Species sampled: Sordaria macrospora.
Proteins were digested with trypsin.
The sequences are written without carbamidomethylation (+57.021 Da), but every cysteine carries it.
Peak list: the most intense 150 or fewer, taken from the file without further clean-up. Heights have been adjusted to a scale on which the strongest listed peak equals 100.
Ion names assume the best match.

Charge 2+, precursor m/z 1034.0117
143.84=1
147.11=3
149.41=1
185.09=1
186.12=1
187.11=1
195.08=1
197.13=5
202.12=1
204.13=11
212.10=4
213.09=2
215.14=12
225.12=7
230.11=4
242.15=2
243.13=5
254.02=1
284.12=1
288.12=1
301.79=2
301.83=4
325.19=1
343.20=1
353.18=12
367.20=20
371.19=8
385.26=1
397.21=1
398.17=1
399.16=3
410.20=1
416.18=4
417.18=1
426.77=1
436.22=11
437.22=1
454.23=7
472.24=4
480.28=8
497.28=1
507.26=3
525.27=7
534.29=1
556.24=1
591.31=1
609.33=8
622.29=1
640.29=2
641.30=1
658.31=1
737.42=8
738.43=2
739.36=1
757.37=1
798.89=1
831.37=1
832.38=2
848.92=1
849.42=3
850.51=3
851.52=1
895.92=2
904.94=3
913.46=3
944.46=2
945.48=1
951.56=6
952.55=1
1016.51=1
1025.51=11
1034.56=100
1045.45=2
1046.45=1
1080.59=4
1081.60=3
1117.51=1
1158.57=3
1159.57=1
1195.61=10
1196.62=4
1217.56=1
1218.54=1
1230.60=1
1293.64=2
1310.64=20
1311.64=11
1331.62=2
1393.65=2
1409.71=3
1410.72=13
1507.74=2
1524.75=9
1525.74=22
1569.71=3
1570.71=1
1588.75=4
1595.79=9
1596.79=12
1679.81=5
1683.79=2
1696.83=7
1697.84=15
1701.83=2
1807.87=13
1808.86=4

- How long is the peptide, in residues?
  It has 18 residues.

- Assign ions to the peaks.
  y1 (147.11), y2 (204.13), y3 (367.20), y4 (480.28), y5 (609.33), y6 (737.42), y7 (850.51), y8 (951.56), y9 (1080.59), y10 (1195.61), y11 (1310.64), y12 (1409.71), y13 (1524.75), y14 (1595.79), y15 (1696.83), y15++ (848.92), b2 (243.13), b3 (371.19), b4 (472.24), b6 (658.31), b7 (757.37), y2-H2O (186.12), y2-NH3 (187.11), y5-H2O (591.31), y11-NH3 (1293.64), y13-NH3 (1507.74), y15-NH3 (1679.81), y16-NH3 (1807.87), b2-H2O (225.12), b3-H2O (353.18), b4-H2O (454.23), b5-H2O (525.27), b6-H2O (640.29), b7-H2O (739.36), b14-H2O (1569.71), b15-NH3 (1683.79), a2 (215.14), a3 (343.20), parent-NH3++ (1025.51), internal QT-CO (202.12), internal QT-H2O (212.10), internal QT (230.11), internal IQ (242.15), internal TAD (288.12), internal QTAD (416.18), internal QTAD iso1 (417.18), b6-H2O iso1 (641.30), y6 iso1 (738.43), y7 iso1 (851.52), y8 iso1 (952.55), y9 iso1 (1081.60), y10 iso1 (1196.62), y11 iso1 (1311.64), b14-H2O iso1 (1570.71), y14 iso1 (1596.79), y16-NH3 iso1 (1808.86)

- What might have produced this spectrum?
  EIQTADVDDETLKEIYGK
Estimated confidence: 99%